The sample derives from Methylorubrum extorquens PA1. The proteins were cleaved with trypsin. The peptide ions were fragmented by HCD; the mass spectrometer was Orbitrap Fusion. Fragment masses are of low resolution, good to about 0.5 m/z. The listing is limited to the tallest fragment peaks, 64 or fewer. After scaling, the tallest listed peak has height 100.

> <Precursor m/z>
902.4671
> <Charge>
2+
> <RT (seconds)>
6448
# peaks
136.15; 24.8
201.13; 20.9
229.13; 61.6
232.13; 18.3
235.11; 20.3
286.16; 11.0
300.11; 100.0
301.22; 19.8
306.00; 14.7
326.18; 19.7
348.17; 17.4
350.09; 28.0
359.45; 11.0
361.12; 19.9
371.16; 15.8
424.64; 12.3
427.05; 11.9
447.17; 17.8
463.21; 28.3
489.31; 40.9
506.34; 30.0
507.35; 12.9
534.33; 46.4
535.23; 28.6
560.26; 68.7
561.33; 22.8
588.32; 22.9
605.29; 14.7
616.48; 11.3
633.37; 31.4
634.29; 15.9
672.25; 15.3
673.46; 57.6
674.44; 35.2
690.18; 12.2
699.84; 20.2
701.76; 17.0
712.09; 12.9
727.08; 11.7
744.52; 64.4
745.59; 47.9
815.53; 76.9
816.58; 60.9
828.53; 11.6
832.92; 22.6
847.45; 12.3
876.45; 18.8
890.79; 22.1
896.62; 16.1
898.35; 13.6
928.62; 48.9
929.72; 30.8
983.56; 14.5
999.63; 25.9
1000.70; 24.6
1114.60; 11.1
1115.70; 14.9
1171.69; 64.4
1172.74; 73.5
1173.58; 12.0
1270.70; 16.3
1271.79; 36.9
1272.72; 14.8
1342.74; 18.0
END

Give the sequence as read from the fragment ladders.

The precursor appears at m/z 902.4671 with charge 2+; its neutral mass is 1802.920 Da.

Reading from the C-terminal end, the y series starts at water plus a proton (19.018):
y2 232.13: +213.11 = possibly G + R, or N + V
y3 361.12: +128.99 = E
y4 489.31: +128.19 = K/Q
y5 560.26: +70.95 = A
y6 673.46: +113.20 = L/I
y7 744.52: +71.06 = A
y8 815.53: +71.01 = A
y9 928.62: +113.09 = L/I
y10 999.63: +71.01 = A
y11 1114.60: +114.97 = D
y12 1171.69: +57.09 = G
y13 1270.70: +99.01 = V
Intact peptide (MH+) less the final y ion: 533.23 = a stretch of undetermined residues

b ions in order from the N-terminus, measured from a proton (1.007):
b2 229.13: +228.12 = possibly D + L/I, or E + V, or M + P, or N + N
b3 300.11: +70.98 = A
b4 463.21: +163.10 = Y
b5 534.33: +71.12 = A
b6 633.37: +99.04 = V
b? 876.45: +243.08 = possibly D + K/Q, or E + N, or G + W, or R + S

That gives [gap 228.12]AYAVGDALAALA(K/Q)E[gap 213.11]; these steps do not settle the rest. Mass does not tell L from I, so L stands for either.

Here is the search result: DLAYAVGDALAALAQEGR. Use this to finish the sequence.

Gap 228.12 -> DL (228.111)
Gap 213.11 -> GR (213.123)
Peptide mass: 1802.916 Da (calculated).

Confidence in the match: 99%
Peak identities: 300.11 b3, 815.53 y8, 560.26 y5, 744.52 y7, 1171.69 y12, 229.13 b2, 673.46 y6, 928.62 y9, 534.33 b5, 489.31 y4, 633.37 b6, 929.72 y9 13C, 506.34 a5, 463.21 b4, 999.63 y10, 136.15 imm Y, 561.33 y5 13C, 201.13 a2, 361.12 y3, 876.45 b9, 232.13 y2, 1270.70 y13, 634.29 b6 13C, 1114.60 y11